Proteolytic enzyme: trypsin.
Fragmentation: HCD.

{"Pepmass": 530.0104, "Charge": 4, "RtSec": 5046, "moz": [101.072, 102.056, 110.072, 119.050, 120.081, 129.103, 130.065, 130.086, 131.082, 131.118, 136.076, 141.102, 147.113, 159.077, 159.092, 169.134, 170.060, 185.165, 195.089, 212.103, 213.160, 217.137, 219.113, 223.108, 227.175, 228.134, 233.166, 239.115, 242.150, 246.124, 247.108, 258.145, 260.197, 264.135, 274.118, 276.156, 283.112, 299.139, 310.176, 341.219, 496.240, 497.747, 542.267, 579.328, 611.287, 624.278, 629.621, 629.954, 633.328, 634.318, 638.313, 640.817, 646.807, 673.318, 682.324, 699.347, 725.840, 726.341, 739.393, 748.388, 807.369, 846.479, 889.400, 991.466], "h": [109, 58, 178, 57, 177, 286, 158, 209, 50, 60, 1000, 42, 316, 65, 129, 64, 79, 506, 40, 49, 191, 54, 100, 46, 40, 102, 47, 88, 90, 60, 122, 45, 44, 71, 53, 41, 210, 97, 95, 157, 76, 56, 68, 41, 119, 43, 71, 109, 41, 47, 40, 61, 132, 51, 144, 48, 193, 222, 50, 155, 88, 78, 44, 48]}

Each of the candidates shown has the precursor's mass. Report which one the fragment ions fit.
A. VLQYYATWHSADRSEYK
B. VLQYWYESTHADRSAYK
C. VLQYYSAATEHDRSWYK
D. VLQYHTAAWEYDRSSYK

Answer: C
Matches (b and y ions) = 7 for A, 6 for B, 12 for C and 6 for D.

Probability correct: 0.99
Fragment matches: 136.08 [Y immonium], 185.17 [a2], 147.11 [y1], 129.10 [y1-H2O], 726.34 [y12 2+ M+1], 130.09 [y1-NH3], 725.84 [y12 2+], 213.16 [b2], 110.07 [H immonium], 341.22 [b3], 682.32 [y11 2+], 646.81 [y10 2+], 159.09 [W immonium], 611.29 [y9 2+], 101.07 [Q immonium], 310.18 [y2], 242.15 [int LQ], 807.37 [y13 2+], 496.24 [y7 2+], 159.08 [int SA], 246.12 [int SW-CO], 102.06 [E immonium], 274.12 [int SW], 673.32 [y16 3+], 739.39 [y5], 131.08 [int SA-CO]